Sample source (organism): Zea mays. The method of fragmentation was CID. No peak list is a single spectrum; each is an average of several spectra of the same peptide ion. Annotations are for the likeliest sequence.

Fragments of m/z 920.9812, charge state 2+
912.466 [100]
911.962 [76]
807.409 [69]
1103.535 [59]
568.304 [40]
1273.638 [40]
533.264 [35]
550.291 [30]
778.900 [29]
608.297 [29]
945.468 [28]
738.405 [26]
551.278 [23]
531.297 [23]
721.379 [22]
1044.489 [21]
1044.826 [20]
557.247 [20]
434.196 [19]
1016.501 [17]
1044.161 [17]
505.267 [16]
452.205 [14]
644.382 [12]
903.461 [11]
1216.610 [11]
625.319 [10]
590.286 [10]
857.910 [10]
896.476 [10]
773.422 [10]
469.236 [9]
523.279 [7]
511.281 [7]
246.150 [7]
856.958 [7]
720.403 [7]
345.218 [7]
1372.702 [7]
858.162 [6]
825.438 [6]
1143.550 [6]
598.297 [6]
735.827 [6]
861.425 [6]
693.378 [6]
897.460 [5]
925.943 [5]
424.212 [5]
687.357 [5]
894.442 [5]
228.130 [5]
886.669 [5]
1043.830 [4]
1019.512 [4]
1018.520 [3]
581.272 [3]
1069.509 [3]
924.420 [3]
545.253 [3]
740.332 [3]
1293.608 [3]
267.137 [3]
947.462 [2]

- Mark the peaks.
  y2+ 246.150; y3+ 345.218; y4+ 531.297; y5+ 644.382; y6+ 773.422; y8+ 945.468; y9+ 1016.501; y10+ 1103.535; y11+ 1216.610; y12+ 1273.638; y13+ 1372.702; y15++ 778.900; y16++ 807.409; b2+ 228.130; b5+ 469.236; b6+ 568.304; b7+ 625.319; b8+ 738.405; b9+ 825.438; b10+ 896.476; b3-H2O+ 267.137; b5-NH3+ 452.205; b6-H2O+ 550.291; b6-NH3+ 551.278; b7-NH3+ 608.297; b8-H2O+ 720.403; b8-NH3+ 721.379; b14-NH3+ 1293.608; precursor-H2O++ 911.962; precursor-NH3++ 912.466

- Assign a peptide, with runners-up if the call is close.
  #1 QVGPSVGISAGDEIWVAR 0.99

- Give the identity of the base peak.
  The identity of the m/z 912.466 peak is precursor-NH3++: the whole peptide after loss of ammonia.

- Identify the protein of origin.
  Glutamine synthetase root isozyme 1 (GLN6, P38559), residues 201 to 218 (shared; other genes: 1).

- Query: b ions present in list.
  b2, b5, b6, b7, b8, b9 and b10.